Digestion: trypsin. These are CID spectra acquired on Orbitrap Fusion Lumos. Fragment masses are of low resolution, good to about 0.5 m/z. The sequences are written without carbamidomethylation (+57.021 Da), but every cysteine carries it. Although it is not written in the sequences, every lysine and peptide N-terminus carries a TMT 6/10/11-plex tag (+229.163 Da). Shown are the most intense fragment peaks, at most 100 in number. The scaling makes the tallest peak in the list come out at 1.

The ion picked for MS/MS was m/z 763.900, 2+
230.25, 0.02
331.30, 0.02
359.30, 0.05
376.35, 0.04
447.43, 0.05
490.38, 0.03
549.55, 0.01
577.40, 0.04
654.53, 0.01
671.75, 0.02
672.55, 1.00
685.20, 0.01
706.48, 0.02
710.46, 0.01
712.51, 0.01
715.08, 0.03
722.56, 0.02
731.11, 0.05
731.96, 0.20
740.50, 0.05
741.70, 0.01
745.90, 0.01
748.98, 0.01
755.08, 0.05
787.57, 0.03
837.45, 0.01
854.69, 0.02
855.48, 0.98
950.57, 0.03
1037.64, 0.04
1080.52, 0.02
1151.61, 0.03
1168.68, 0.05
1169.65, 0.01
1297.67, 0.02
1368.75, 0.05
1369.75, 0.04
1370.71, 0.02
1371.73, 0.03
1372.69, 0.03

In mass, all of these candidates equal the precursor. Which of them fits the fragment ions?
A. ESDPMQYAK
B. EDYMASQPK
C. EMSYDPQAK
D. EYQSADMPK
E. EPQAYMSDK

C = EMSYDPQAK. Matches among the b and y ions: 6 for A, 4 for B, 14 for C, 4 for D and 4 for E.

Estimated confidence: 0.99
Fragment annotation:
672.55: y4
855.48: b5
755.08: parent-H2O 2+
740.50: b4
1168.68: y8
447.43: y2
376.35: y1
577.40: b3
1037.64: y7
490.38: b2
787.57: y5
950.57: y6
1080.52: b7
331.30: a1
837.45: b5-H2O
741.70: b4 isotope
1169.65: y8 isotope